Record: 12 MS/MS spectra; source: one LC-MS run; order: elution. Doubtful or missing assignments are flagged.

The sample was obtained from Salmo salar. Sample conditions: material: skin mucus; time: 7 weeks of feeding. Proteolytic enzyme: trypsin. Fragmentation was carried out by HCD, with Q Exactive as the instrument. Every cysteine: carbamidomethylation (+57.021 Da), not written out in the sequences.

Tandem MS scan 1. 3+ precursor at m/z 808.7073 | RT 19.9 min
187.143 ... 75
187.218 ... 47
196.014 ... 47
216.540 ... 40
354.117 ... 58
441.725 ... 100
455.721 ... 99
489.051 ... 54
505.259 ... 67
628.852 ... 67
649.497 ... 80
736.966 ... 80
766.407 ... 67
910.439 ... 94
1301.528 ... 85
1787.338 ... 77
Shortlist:
* TIETRDGHVINESTQNHDDLE with an M+1 precursor, tentative
Identified fragments: 187.143 [a2], 455.721 [b8^2], 505.259 [b9^2], 910.439 [b8], 1301.528 [y11]

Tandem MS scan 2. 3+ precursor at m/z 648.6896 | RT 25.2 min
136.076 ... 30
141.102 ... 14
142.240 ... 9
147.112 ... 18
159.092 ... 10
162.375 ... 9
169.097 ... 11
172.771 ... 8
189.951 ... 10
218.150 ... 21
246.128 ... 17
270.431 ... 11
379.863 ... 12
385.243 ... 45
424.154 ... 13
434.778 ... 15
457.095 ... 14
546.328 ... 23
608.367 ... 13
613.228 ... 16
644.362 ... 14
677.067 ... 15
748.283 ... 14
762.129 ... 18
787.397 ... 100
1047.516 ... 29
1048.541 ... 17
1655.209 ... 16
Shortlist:
* PAKKVCIVGSGNWGSAIAK with an M+1 precursor, good
Identified fragments: 141.102 [a2], 147.112 [y1], 159.092 [imm W], 169.097 [b2], 218.150 [y2], 385.243 [y4-NH3], 546.328 [y6], 1047.516 [y11]

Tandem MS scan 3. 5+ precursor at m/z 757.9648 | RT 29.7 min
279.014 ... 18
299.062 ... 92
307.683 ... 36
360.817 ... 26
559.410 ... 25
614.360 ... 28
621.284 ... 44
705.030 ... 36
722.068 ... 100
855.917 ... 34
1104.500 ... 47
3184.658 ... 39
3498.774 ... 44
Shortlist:
* SSSRVYYFNHITNASQWERPVGSGDGSGEPDKVR with an M+3 precursor, tentative
Identified fragments: 307.683 [y5^2], 614.360 [y5], 621.284 [b10^2], 1104.500 [b9]

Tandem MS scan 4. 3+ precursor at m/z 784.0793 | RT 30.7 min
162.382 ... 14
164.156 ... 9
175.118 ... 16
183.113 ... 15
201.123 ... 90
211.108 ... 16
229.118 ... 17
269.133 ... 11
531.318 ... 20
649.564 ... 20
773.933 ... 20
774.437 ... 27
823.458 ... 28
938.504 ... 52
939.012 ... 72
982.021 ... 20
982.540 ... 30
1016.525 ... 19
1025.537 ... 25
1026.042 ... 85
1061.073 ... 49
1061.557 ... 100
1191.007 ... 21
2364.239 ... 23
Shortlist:
* EVASSTEVLQTSKSEISEIRR with an M+1 precursor, good
Identified fragments: 175.118 [y1], 201.123 [a2], 211.108 [b2-H2O], 229.118 [b2], 773.933 [y13^2], 774.437 [y13^2 isotope], 823.458 [y14^2], 938.504 [y16^2], 939.012 [y16^2 isotope], 982.021 [y17^2], 1016.525 [y18-H2O^2], 1025.537 [y18^2], 1026.042 [y18^2 isotope], 1061.073 [y19^2]

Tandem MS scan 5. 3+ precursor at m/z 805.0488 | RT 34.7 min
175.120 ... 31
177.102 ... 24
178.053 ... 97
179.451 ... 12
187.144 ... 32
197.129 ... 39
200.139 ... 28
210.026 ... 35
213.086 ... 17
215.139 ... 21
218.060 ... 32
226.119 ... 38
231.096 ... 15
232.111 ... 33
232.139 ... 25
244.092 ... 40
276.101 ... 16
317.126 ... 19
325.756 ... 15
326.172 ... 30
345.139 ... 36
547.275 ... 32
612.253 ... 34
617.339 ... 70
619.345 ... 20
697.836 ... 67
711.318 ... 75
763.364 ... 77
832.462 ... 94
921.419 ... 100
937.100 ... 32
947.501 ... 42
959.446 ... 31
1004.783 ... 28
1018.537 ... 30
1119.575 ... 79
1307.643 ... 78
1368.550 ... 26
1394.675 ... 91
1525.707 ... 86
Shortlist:
* ITENIGCVMSGMTADSKSQVQR with an M+1 precursor, firm
Identified fragments: 175.120 [y1], 187.144 [a2], 197.129 [b2-H2O], 213.086 [internal TE-H2O], 215.139 [b2], 218.060 [internal GC], 231.096 [internal TE], 244.092 [internal EN], 276.101 [internal MSG], 317.126 [internal GCV], 326.172 [b3-H2O], 345.139 [internal TEN], 617.339 [y5], 697.836 [y13^2], 763.364 [y14^2], 832.462 [y7], 921.419 [y17^2], 947.501 [y8], 1018.537 [y9], 1119.575 [y10], 1307.643 [y12], 1394.675 [y13], 1525.707 [y14]

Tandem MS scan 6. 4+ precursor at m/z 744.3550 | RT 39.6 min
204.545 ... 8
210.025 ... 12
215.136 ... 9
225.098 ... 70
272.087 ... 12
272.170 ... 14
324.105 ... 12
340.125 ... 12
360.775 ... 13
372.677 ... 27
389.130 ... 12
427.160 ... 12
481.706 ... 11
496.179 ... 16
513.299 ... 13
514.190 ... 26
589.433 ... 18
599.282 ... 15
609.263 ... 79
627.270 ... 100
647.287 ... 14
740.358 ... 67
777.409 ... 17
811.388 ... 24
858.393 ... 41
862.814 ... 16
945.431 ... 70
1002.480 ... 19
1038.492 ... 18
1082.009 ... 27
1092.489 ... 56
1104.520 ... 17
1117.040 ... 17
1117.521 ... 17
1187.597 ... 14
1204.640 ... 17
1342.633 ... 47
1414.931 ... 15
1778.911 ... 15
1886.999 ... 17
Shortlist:
* SHDSSLLASADDFGKVHLFSNPCSQPR with an M+2 precursor, firm
Identified fragments: 225.098 [b2], 272.170 [y2], 340.125 [b3], 372.677 [y6^2], 389.130 [internal SADD], 427.160 [b4], 496.179 [b5-H2O], 514.190 [b5], 599.282 [a6], 609.263 [b6-H2O], 627.270 [b6], 647.287 [y5], 740.358 [b7], 811.388 [b8], 858.393 [y7], 945.431 [y8], 1002.480 [y17^2], 1092.489 [y9], 1117.040 [y20^2], 1342.633 [y11]

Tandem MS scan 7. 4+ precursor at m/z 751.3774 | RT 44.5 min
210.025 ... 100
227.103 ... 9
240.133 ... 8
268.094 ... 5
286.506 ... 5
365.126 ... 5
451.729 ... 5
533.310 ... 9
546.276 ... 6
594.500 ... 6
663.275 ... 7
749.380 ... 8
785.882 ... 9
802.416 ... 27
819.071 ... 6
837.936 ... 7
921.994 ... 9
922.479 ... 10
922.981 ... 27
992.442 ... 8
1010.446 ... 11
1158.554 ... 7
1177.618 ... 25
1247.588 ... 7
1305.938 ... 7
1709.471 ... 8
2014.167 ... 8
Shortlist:
* KGSIFTDCTFPAAPESLGFKELGPNTSK with an M+3 precursor, good
Source protein: Calpain-2 catalytic subunit (LOC106578800, A0ABM3DHG7)
Identified fragments: 240.133 [internal PAA], 533.310 [b5], 749.380 [b7], 802.416 [y15^2], 837.936 [y16^2], 992.442 [b9-H2O], 1177.618 [y11]

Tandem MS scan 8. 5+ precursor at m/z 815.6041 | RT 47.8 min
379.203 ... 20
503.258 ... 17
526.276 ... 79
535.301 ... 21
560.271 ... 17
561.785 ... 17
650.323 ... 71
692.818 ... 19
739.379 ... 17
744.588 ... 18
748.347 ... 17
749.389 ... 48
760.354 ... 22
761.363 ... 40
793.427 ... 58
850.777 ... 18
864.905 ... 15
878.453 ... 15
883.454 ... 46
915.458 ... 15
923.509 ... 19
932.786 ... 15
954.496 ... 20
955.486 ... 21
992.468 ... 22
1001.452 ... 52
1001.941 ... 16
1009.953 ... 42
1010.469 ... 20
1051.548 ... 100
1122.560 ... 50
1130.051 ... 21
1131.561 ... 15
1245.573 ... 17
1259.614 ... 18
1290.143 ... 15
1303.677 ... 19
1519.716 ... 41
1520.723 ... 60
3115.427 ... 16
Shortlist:
* KAPWSMDANLMHISYESGILEN[Deamidated]PKTHAPADLYLMTK, fair
* KAPWSMDANLMHISYESGILENPKTHAPADLYLMTK with an M+1 precursor, speculative
Source protein: Argininosuccinate synthase (ASSY, B5XAP9)
Identified fragments (best match): 379.203 [y3], 526.276 [y9^2], 535.301 [internal PKTHA], 560.271 [internal PADLY], 793.427 [y14^2], 864.905 [b15-NH3^2], 883.454 [y7], 915.458 [y16^2], 954.496 [y8], 1001.452 [b9], 1009.953 [b18^2], 1051.548 [y9], 1245.573 [b11], 1290.143 [y23^2]

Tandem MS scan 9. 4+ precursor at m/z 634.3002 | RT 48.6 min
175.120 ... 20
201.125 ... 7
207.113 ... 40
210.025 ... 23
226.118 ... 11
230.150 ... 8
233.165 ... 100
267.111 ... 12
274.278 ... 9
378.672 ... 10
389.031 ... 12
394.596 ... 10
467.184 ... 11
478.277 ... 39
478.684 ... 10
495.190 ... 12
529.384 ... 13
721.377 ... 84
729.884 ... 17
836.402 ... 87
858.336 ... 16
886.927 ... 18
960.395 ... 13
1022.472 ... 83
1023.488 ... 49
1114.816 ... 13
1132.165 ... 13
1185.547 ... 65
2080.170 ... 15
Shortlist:
* FISFEHGGQDTKYWDGWFGVR with an M+2 precursor, good
Source protein: F-box only protein 2 (fbxo2, A0A1S3P4B5)
Identified fragments: 175.120 [y1], 201.125 [internal IS], 230.150 [internal TK], 233.165 [a2], 478.277 [y4], 721.377 [y6], 836.402 [y7], 1185.547 [y9]

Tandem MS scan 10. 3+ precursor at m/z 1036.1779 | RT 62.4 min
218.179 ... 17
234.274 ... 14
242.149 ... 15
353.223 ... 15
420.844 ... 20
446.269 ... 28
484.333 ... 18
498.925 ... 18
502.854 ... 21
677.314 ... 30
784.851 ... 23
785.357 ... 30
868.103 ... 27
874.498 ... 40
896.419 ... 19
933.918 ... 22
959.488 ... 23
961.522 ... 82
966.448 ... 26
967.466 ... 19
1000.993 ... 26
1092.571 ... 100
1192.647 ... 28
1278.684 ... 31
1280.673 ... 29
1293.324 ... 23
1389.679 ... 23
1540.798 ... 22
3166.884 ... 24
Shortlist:
* AIGSPPEETHVYNVADFSVMSSIVEGLTR with an M+1 precursor, tentative
Identified fragments: 242.149 [b3], 446.269 [y4], 874.498 [y8], 961.522 [y9], 1092.571 [y10], 1278.684 [y12]

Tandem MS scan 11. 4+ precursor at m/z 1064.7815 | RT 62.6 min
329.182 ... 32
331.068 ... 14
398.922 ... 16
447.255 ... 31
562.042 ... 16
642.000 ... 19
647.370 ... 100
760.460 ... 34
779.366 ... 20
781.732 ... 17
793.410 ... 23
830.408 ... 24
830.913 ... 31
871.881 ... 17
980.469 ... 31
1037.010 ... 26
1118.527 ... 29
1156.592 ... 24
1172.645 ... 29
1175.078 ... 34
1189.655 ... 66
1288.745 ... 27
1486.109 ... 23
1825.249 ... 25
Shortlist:
* SIQMYGLKPHDIFEANDLFESGNMTQVQSTLLSLAGTAK with an M+1 precursor, tentative
Identified fragments: 329.182 [b3], 447.255 [y5], 647.370 [y7], 760.460 [y8], 830.408 [b14^2], 830.913 [b14^2 isotope], 980.469 [b17^2], 1037.010 [b18^2], 1172.645 [y12-NH3], 1175.078 [b20^2], 1288.745 [y13]

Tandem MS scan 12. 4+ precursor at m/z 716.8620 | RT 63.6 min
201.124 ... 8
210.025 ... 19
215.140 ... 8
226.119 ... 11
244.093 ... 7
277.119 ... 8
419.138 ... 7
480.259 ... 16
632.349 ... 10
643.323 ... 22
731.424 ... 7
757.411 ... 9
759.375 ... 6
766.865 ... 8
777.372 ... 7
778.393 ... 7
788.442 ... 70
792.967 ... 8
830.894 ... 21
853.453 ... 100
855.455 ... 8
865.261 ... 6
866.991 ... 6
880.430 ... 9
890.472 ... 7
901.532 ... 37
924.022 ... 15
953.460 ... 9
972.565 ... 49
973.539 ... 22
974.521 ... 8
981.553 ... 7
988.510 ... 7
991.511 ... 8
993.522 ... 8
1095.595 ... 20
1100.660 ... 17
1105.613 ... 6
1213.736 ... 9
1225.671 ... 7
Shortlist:
* GDLEKSFLTLVECFENKPLYFASR with an M+1 precursor, good
Source protein: Annexin (LOC106561857, A0ABM3CDB3)
Identified fragments: 480.259 [y4], 643.323 [y5], 759.375 [b7-H2O], 777.372 [b7], 830.894 [y13^2], 853.453 [y7], 880.430 [y14^2], 890.472 [b8], 981.553 [y8], 991.511 [b9], 1095.595 [y9]